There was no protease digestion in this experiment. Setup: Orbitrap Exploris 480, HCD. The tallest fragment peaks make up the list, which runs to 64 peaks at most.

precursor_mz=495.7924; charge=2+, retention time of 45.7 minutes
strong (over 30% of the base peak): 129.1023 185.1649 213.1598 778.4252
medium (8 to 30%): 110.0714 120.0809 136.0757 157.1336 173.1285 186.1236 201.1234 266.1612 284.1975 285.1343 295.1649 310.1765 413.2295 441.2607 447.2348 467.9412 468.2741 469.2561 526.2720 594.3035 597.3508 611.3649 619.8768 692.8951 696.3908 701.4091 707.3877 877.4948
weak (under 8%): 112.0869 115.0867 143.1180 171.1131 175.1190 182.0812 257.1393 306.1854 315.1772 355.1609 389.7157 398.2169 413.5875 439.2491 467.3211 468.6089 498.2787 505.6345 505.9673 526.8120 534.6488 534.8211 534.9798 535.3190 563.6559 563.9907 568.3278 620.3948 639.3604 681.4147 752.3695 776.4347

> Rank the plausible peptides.
LVAIFHKY
Probability: 99%

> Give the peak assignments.
182.0812 y1 | 310.1765 y2 | 447.2348 y3 | 594.3035 y4 | 707.3877 y5 | 778.4252 y6 | 389.7157 y6++ | 877.4948 y7 | 439.2491 y7++ | 213.1598 b2 | 284.1975 b3 | 681.4147 b6 | 185.1649 a2 | 143.1180 internal VA-CO | 171.1131 internal VA | 257.1393 internal FH-CO | 266.1612 internal HK | 285.1343 internal FH | 398.2169 internal IFH | 413.2295 internal FHK | 469.2561 internal AIFH | 110.0714 imm(H) | 120.0809 imm(F) | 136.0757 imm(Y)

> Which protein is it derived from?
Protein S100-A6 (S100A6, P06703, Homo sapiens), residues 12 to 19.